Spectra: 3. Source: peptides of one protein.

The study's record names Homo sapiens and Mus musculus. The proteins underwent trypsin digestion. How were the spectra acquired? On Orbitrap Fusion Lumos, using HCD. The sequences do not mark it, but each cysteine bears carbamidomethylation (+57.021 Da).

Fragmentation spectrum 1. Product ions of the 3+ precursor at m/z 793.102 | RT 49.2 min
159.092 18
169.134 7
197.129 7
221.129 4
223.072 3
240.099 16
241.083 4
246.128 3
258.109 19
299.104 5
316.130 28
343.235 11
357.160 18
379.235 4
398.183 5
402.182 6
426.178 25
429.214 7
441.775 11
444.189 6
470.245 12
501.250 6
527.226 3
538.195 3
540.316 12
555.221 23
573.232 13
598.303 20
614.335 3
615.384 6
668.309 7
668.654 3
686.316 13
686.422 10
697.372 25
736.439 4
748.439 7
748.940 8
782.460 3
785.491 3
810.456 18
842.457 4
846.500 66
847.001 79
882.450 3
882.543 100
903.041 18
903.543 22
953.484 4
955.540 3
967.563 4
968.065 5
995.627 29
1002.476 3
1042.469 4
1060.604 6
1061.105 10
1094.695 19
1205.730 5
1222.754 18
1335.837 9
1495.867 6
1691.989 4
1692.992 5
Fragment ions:
159.09: Imm-W
169.13: internal PV-CO
197.13: internal PV
240.10: b2-H2O
241.08: b2-NH3
258.11: b2
316.13: internal WE
343.24: y3
357.16: internal PVC
402.18: internal CIQ
426.18: b3-H2O
429.21: internal WEI
441.78: y9^2
444.19: b3
470.25: internal IPVC
501.25: internal VCIQ
540.32: internal PVAGSK
555.22: b4-H2O
573.23: b4
598.30: internal PVCIQ
615.38: y6
668.31: b5-H2O
686.32: b5
686.42: y7
697.37: internal PVCIQV
748.44: y14^2
748.94: y14^2 M+1
785.49: y8
846.50: y16^2
847.00: y16^2 M+1
882.54: y9
903.04: y17^2
903.54: y17^2 M+1
967.56: y18^2
968.07: y18^2 M+1
995.63: y10
1042.47: b8
1060.60: y19^2
1061.11: y19^2 M+1
1094.70: y11
1205.73: y12-NH3
1222.75: y12
1335.84: y13
1495.87: y14
1691.99: y16
1692.99: y16 M+1
Putative IDs:
- EQWEIPVCIQVIPVAGSKPVK, 99%

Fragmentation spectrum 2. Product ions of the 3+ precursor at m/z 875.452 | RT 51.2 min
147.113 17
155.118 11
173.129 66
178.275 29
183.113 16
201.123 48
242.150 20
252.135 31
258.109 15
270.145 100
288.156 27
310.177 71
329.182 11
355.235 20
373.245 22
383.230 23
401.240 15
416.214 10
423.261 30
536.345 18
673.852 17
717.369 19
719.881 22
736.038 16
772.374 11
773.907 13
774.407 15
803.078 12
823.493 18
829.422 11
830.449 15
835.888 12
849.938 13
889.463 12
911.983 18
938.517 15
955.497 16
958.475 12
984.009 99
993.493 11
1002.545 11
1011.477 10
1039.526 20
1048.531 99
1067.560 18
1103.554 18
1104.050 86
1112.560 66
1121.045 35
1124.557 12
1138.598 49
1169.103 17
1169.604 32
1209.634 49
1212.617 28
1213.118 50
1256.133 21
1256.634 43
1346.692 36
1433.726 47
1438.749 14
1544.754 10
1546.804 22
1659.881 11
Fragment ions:
147.11: y1
173.13: a2
183.11: b2-H2O
201.12: b2
242.15: internal LQ
258.11: internal QE
270.15: b3-H2O
288.16: b3
310.18: y2
329.18: internal SLQ
373.25: a4
383.23: b4-H2O
401.24: b4
416.21: internal SSLQ
423.26: y3
536.35: y4
673.85: y12^2
717.37: y13^2
773.91: y14^2
774.41: y14^2 M+1
823.49: y7
830.45: y15^2
911.98: y16^2
938.52: y8
955.50: y17^2
984.01: y18^2
1039.53: y19-H2O^2
1048.53: y19^2
1067.56: y9
1103.55: y20-H2O^2
1104.05: y20-NH3^2
1112.56: y20^2
1138.60: y10
1169.10: y21^2
1169.60: y21^2 M+1
1209.63: y11
1212.62: y22^2
1213.12: y22^2 M+1
1256.13: y23^2
1256.63: y23^2 M+1
1346.69: y12
1433.73: y13
1546.80: y14
1659.88: y15
Putative IDs:
- LSSLQEGSYLLSHAAEDSSLLIYK, 99%

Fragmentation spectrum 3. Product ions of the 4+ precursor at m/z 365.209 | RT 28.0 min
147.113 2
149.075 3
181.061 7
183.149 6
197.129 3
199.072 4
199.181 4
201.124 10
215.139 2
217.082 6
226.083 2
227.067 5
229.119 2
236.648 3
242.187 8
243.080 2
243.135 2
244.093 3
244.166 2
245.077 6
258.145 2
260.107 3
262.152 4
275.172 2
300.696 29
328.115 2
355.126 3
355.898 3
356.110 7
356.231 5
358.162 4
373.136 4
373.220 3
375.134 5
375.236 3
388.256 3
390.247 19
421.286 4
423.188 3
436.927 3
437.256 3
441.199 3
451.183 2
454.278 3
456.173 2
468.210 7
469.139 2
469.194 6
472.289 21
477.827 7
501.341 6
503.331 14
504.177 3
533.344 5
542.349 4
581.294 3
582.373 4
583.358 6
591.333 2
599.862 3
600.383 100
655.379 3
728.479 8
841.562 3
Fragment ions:
147.11: y1
201.12: internal IS
215.14: internal EL-CO
217.08: internal DE-CO
227.07: internal DE-H2O
242.19: internal LK
243.08: b2-NH3
243.14: internal EL
244.09: internal QD
245.08: internal DE
260.11: b2
300.70: y5^2
355.13: internal QDE-H2O
356.23: y6-NH3^2
358.16: internal DEL
373.14: internal QDE
373.22: y3-NH3
375.13: b3
390.25: y3
421.29: y7^2
454.28: internal PISR
477.83: y8^2
503.33: y4
504.18: b4
533.34: y9-H2O^2
542.35: y9^2
582.37: y5-H2O
583.36: y5-NH3
599.86: y10^2
600.38: y5
655.38: y11-NH3^2
728.48: y6
841.56: y7
Putative IDs:
- MQDELLKPISRK, 99%

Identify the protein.
Little elongation complex subunit 2 (ICE2, Q659A1, Homo sapiens).

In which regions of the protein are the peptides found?
EQWEIPVCIQVIPVAGSKPVK (300-320), MQDELLKPISRK (651-662), LSSLQEGSYLLSHAAEDSSLLIYK (852-875).

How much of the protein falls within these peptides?
The sequence coverage is 57 of 982 residues, equal to 6%.